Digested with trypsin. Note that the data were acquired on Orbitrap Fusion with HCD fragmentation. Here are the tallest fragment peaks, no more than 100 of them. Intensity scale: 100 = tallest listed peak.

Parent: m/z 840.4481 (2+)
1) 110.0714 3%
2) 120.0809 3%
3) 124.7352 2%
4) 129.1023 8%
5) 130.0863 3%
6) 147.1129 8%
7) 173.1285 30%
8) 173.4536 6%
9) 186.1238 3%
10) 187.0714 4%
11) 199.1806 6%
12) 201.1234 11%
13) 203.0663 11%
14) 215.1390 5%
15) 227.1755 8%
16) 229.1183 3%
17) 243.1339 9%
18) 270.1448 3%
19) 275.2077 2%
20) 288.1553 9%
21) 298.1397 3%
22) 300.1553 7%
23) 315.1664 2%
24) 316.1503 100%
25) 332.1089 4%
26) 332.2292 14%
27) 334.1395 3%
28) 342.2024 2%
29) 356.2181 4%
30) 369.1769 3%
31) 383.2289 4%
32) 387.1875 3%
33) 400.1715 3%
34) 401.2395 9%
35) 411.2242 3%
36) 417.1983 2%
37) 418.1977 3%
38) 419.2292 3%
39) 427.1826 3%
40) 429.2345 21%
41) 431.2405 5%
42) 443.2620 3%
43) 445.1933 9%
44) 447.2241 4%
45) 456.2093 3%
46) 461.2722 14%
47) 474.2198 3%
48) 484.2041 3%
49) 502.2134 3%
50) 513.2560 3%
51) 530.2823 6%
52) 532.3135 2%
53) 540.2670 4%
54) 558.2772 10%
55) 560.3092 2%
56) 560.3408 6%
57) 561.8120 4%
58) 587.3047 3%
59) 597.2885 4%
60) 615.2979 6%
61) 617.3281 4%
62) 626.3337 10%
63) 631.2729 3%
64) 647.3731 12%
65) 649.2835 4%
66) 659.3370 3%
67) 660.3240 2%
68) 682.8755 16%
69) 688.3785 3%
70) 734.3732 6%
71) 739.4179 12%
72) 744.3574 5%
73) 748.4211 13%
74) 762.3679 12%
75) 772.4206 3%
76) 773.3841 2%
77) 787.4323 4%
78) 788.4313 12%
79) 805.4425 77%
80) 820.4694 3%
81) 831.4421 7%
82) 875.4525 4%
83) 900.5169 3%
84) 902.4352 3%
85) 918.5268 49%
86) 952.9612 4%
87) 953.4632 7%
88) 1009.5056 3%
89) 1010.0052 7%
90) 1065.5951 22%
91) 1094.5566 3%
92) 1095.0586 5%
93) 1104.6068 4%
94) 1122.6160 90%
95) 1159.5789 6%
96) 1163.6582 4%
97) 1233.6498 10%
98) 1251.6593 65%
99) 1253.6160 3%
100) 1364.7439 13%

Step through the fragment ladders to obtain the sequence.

The neutral mass of the precursor (m/z 840.4481, 2+) is 1678.882 Da.

y ladder (C-terminus first), start = water + proton (19.018):
y1 147.1129: +128.0951 = K
y2 275.2077: +128.0948 = K
y3 332.2292: +57.0215 = G
y4 461.2722: +129.0430 = E
y5 560.3408: +99.0686 = V
y6 647.3731: +87.0323 = S
y7 748.4211: +101.0480 = T
y8 805.4425: +57.0214 = G
y9 918.5268: +113.0843 = L/I
y10 1065.5951: +147.0683 = F
y11 1122.6160: +57.0209 = G
y12 1251.6593: +129.0433 = E
y13 1364.7439: +113.0846 = L/I
Whole peptide (MH+) minus the last y ion: 315.15 = unidentified residues

b ions: N-terminus first, starting mass one proton (1.007):
b2 203.0663: +202.0590 = possibly A + M, or D + S (order not shown)
b3 316.1503: +113.0840 = L/I
b4 429.2345: +113.0842 = L/I
b5 558.2772: +129.0427 = E
b6 615.2979: +57.0207 = G
b7 762.3679: +147.0700 = F
b8 875.4525: +113.0846 = L/I

These singly charged ions give only part of the sequence: {202.0590}LLEGFLGTSVEGKK. L stands for leucine or isoleucine, which have the same mass.

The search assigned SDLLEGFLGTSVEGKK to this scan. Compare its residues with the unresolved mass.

SD accounts for the 202.0590 gap (calc. 202.059).
Whole peptide: calculated 1678.878 Da, measured 1678.882.

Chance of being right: 99%
Assignments:
imm. F	120.0809
y1-H2O	129.1023
y1-NH3	130.0863
y1	147.1129
internal-GK	186.1238
internal-EG	187.0714
internal-LL-CO	199.1806
internal-DL-CO	201.1234
b2	203.0663
internal-LE-CO	215.1390
internal-LL	227.1755
internal-DL	229.1183
internal-LE	243.1339
y2	275.2077
a3	288.1553
b3-H2O	298.1397
internal-LEG	300.1553
internal-EGK	315.1664
b3	316.1503
y3	332.2292
internal-EGF	334.1395
internal-DLL	342.2024
internal-LLE	356.2181
a4	401.2395
b4-H2O	411.2242
internal-TSVE	417.1983
internal-FLGT	419.2292
b4	429.2345
y4-H2O	443.2620
internal-LEGF	447.2241
y4	461.2722
a5	530.2823
b5-H2O	540.2670
b5	558.2772
y5	560.3408
y11++	561.8120
a6	587.3047
b6-H2O	597.2885
b6	615.2979
y12-H2O++	617.3281
y12++	626.3337
y6	647.3731
y13++	682.8755
a7	734.3732
y14++	739.4179
b7-H2O	744.3574
y7	748.4211
b7	762.3679
y8-H2O	787.4323
y8	805.4425
parent-H2O++	831.4421
b8	875.4525
y9-H2O	900.5169
y9	918.5268
y10	1065.5951
y11-H2O	1104.6068
y11	1122.6160
y12-H2O	1233.6498
y12	1251.6593
y13	1364.7439